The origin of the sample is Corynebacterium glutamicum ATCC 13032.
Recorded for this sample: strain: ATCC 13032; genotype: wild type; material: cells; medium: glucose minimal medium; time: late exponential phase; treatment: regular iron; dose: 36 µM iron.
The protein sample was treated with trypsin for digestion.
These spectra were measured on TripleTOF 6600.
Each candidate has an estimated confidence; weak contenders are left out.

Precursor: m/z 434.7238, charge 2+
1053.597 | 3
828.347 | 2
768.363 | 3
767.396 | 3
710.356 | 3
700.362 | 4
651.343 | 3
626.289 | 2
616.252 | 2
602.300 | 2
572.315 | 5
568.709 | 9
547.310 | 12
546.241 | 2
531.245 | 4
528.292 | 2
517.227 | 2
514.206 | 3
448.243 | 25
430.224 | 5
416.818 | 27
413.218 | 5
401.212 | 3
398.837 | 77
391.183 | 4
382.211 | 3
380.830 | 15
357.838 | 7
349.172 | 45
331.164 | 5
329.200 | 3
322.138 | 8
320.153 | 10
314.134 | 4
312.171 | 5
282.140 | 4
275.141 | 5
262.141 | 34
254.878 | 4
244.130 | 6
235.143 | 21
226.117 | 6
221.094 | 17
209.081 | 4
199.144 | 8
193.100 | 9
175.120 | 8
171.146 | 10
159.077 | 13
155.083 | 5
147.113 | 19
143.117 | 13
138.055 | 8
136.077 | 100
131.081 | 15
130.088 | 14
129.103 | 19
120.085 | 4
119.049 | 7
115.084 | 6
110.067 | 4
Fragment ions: y1 +K 147.113, y2 +D 262.141, y3 +S 349.172, y4 +V 448.243, y5 +V 547.310, y7 +GY 767.396, b2 +TG 159.077, b3 +Y 322.138, y1-H2O 129.103, y1-NH3 130.088, y2-H2O 244.130, y3-H2O 331.164, a2 131.081, int(GY-CO) 193.100, int(VV) 199.144, int(GY) 221.094, imm. Y 136.077
Best candidate: TGYVVSDK
Probability correct: 99%
Alternative assignments: none close
PTMs: none
Calculated mass: 867.4338 Da
Error: -0.9 ppm
Matched intensity: 52%
Bond coverage: 7 of 7
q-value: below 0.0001
From protein: Small ribosomal subunit protein uS17 (rpsQ, Q8NSZ7)
Organism: Corynebacterium glutamicum
Precursor neutral mass: 867.433 Da
Residues the ladder does not order: none